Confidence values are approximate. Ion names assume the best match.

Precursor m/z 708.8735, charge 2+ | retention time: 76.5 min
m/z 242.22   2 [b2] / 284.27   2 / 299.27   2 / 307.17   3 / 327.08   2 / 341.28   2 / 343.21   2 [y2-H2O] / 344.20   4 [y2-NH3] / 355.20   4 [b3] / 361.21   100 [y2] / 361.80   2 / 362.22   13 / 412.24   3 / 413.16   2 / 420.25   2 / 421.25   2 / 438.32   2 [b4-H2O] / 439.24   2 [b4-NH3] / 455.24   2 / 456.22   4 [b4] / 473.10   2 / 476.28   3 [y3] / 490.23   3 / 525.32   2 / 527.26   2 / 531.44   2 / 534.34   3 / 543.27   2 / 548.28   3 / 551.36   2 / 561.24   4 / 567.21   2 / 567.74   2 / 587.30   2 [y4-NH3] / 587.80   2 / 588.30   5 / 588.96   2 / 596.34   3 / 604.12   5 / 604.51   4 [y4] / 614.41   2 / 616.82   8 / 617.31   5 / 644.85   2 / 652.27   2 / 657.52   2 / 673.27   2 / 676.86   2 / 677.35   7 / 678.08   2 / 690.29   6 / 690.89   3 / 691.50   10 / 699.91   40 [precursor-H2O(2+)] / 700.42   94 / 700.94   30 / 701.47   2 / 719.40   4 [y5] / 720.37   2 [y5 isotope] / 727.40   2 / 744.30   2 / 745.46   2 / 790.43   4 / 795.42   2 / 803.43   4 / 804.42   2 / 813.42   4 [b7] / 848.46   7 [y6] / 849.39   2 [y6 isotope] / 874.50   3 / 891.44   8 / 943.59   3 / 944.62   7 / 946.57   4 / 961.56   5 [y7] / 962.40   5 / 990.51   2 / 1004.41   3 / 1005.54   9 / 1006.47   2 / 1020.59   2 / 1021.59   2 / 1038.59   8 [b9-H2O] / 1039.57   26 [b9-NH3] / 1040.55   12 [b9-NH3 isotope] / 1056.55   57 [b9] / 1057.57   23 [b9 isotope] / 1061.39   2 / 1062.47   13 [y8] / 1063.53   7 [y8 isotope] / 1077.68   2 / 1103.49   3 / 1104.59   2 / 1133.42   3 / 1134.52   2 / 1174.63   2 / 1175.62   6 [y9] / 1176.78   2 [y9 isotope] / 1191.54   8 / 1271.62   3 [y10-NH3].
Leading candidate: QLLTLEDKDWR (99%)
Mods: none; Chemical formula: C63H101N17O20; Theoretical neutral mass: 1415.7409 Da; Precursor error: -5.9 ppm; Explained intensity: 50%; Protein match: 40S ribosomal protein S9 (AB1Y20_003902, A0AB34J926); Protein positions: 60-70; Neutral mass: 1415.732 Da; Stretches of unproven order: Q1-L2, W10-R11

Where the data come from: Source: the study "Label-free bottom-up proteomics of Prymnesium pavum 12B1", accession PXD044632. Source organism: Prymnesium parvum. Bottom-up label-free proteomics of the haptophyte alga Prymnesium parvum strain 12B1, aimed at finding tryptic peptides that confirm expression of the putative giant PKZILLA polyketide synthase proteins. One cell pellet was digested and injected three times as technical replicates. The sample: strain: 12B1; material: lyophilized cell pellet; extract: tryptic peptides (urea/SDS lysate). Proteins were cut into peptides with trypsin. Which instrument and fragmentation? Orbitrap Fusion and CID. Fragment m/z values are accurate only to about 0.5.